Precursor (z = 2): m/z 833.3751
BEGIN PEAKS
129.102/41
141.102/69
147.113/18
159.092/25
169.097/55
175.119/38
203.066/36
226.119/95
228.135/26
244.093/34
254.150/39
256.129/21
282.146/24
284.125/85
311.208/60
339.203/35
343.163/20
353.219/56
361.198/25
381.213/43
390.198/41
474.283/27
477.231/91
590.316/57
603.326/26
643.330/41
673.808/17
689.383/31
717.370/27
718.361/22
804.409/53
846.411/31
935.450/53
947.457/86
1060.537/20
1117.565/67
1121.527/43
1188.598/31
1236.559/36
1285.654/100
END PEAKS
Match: DSVQDWMDVLSGGEK
Reliability: 0.99
Mods: none | Formula: C70H108N18O27S | Monoisotopic mass: 1664.7352 Da | Mass error: +0.3 ppm | Share of listed intensity explained: 39% | Bonds covered: 10 of 14 | From protein: ATP-binding cassette sub-family D member 3 (Abcd3, P55096) | Position in protein: 562-576 | Observed mass: 1664.736 Da | Termini: one end was not made by the enzyme
Interpreted peaks: y1-H2O 129.102 | y1 147.113 | W immonium 159.092 | b2 203.066 | internal GGE 244.093 | b3-H2O 284.125 | internal VQD 343.163 | y4 390.198 | y5 477.231 | y6 590.316 | y12-H2O++ 673.808 | y7 689.383 | y8 804.409 | y9 935.450 | y10 1121.527 | y11 1236.559

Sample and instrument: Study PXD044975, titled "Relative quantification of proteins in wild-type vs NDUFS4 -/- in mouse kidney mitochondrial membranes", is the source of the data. Origin (species): Mus musculus. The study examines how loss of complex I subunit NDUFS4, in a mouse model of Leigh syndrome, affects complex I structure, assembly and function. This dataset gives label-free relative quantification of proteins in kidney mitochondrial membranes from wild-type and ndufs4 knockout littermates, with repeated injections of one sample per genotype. Sample details: material: kidney mitochondrial membranes; genotype: wild type; health: healthy; time: age 4-5 weeks. Digestion of the proteins employed trypsin. Fragmentation by HCD; spectra measured on Q Exactive HF.